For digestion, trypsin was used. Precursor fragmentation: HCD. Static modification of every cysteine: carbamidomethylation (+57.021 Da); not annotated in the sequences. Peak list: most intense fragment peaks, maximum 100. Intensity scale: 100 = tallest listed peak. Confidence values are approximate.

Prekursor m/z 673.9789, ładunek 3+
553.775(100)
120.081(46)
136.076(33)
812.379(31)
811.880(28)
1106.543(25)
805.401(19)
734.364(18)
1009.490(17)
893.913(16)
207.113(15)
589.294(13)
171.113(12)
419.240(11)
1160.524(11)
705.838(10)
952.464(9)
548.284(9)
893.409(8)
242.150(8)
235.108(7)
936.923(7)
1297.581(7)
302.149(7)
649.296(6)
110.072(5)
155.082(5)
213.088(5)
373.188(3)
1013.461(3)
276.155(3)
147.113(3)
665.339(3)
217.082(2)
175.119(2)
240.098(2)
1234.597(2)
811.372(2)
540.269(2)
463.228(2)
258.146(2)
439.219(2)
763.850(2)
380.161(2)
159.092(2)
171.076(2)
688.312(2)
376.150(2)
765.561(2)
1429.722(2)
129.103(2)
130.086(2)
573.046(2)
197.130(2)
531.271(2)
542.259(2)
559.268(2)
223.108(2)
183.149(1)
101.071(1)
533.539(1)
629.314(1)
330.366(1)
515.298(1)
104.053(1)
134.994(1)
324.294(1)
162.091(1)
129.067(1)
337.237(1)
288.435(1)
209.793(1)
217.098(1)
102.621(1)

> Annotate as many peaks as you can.
147.113: y1 +K | 276.155: y2 +E | 439.219: y3 +Y | 540.269: y4 +T | 1013.461: y8 | 1160.524: y9 +F | 1297.581: y10 +H | 649.296: y10^2 | 705.838: y11^2 +I | 811.880: y13^2 +PD | 893.409: y14^2 +Y | 936.923: y15^2 +S | 235.108: b2 +FS | 129.103: y1-H2O | 130.086: y1-NH3 | 258.146: y2-H2O | 217.098: b2-H2O | 380.161: b3-H2O | 207.113: a2 | 376.150: internal YPD | 463.228: internal PDIH | 104.053: immonium M | 110.072: immonium H | 120.081: immonium F | 136.076: immonium Y | 812.379: y13^2 M+1 | 893.913: y14^2 M+1

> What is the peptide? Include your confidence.
1. FSYPDIHFDMNLTYEK (near certain)